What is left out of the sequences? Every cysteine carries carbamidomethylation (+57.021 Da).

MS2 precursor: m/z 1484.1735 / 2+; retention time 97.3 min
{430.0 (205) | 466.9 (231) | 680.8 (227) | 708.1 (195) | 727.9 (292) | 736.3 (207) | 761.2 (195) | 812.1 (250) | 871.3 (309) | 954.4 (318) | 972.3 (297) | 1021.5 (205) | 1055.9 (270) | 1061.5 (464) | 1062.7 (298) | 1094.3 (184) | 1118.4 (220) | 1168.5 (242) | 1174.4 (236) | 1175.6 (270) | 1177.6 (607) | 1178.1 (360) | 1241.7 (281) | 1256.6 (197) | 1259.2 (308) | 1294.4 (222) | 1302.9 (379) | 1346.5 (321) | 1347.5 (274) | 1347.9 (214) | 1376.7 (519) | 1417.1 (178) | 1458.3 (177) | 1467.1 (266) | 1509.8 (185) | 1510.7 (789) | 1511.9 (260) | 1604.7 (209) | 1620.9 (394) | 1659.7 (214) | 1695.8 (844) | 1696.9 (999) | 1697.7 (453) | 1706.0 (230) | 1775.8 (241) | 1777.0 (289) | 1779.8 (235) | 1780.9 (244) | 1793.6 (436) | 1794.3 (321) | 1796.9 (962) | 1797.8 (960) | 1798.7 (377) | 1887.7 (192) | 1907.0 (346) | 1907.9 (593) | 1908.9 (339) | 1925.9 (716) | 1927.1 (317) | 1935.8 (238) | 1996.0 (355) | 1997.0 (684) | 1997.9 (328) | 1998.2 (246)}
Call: SEFSYGWN(deam)AQTGEYGDLYAQGVIDPAK
Estimated confidence: low, 55%
Could also be: SEFSYGWNAQ(deam)TGEYGDLYAQGVIDPAK (very low, 15%); SEFSYGWNAQTGEYGDLYAQ(deam)GVIDPAK (very low, 10%)
The fragments leave the site open.
Observed mass: 2966.332 Da
Matched peaks, taking the likeliest candidate: 430.0 y4; 1061.5 y10; 1174.4 y11; 1346.5 y13; 1509.8 y14; 1695.8 y16; 1796.9 y17; 1996.0 y19; 1055.9 y20++; 1177.6 y22++; 1259.2 y23++; 1302.9 y24++; 972.3 b8; 1793.6 b16; 1779.8 y17-NH3; 1168.5 y22-H2O++; 954.4 b8-H2O; 1604.7 b14-NH3; 1775.8 b16-H2O; 1062.7 y10 isotope; 1347.5 y13 isotope; 1696.9 y16 isotope; 1777.0 b16-H2O isotope; 1780.9 y17-NH3 isotope; 1797.8 y17 isotope

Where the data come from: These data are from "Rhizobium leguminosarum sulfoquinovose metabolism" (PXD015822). Species sampled: Rhizobium cf. leguminosarum. Recorded for this sample: material: whole cell lysate; treatment: sulfoquinovose. Protein cleavage by trypsin. Instrument: LTQ Orbitrap Elite, CID. MS2 resolution: low (0.5 m/z tolerance).